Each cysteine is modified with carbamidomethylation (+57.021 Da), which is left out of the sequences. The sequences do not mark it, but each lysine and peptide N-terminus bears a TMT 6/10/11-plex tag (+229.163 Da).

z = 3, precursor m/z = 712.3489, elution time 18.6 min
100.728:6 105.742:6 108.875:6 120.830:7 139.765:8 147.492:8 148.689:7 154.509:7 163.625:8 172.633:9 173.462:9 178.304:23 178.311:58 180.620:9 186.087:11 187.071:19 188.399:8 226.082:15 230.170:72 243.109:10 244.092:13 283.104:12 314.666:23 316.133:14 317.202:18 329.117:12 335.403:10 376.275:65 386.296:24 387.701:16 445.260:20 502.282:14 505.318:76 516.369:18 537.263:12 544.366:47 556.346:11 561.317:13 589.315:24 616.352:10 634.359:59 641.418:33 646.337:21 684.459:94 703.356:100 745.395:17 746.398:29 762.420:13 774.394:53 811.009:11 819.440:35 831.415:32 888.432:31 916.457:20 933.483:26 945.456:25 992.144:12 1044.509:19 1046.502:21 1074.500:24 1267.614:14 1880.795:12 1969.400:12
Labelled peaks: 186.087: int. GQ; 187.071: int. GE; 226.082: int. GGE-H2O; 230.170: whole tag; 243.109: int. QN; 244.092: int. GGE; 317.202: b1; 376.275: y1; 445.260: b3; 502.282: b4; 505.318: y2; 561.317: a5; 589.315: b5; 616.352: y3-H2O; 634.359: y3; 646.337: b6; 703.356: b7; 745.395: y4-NH3; 746.398: a8; 762.420: y4; 774.394: b8; 819.440: y5; 831.415: b9; 888.432: b10; 916.457: y6-NH3; 933.483: y6; 945.456: b11; 1044.509: y7-NH3; 1046.502: a12; 1074.500: b12
Proposed peptides:
1. SAGGSGGAGGGEQNGQEEK 99%
Monoisotopic mass: 2134.0292 Da
Precursor error: -2.0 ppm
Explained intensity: 61%
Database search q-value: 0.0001
Organism: Mus musculus

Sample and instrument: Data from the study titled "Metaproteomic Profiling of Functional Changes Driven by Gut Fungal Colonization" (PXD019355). The sample was prepared from Mus musculus. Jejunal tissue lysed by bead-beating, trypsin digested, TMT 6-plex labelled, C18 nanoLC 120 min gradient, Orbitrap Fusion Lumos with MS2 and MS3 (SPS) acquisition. Recorded for this sample: material: jejunal tissue. enzyme=trypsin. Tandem mass spectra were obtained on Orbitrap Fusion Lumos by means of HCD fragmentation.